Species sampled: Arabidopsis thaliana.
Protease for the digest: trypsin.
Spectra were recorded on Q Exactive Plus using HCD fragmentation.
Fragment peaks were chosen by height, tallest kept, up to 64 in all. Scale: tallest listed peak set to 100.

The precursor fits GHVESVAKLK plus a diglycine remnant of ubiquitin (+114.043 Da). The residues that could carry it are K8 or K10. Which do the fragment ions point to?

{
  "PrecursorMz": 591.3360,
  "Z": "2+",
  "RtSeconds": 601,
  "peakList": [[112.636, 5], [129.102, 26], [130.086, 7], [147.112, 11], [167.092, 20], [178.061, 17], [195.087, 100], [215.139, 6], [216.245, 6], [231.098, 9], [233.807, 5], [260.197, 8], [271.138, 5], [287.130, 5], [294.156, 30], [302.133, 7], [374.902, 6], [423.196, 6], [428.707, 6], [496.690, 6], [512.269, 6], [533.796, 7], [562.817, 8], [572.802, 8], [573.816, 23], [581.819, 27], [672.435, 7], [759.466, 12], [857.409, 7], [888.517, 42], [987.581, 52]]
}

Site = K8; peptide = GHVESVAK[GG]LK. K8 accounts for y1 at 147.112 and y2 at 260.197, which K10 cannot do.

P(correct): 99%
Peak annotations: y1 at 147.11, y2 at 260.20, y5 at 672.44, y6 at 759.47, y7 at 888.52, y8 at 987.58, y9++ at 562.82, b2 at 195.09, b3 at 294.16, b4 at 423.20, y1-H2O at 129.10, y1-NH3 at 130.09, a2 at 167.09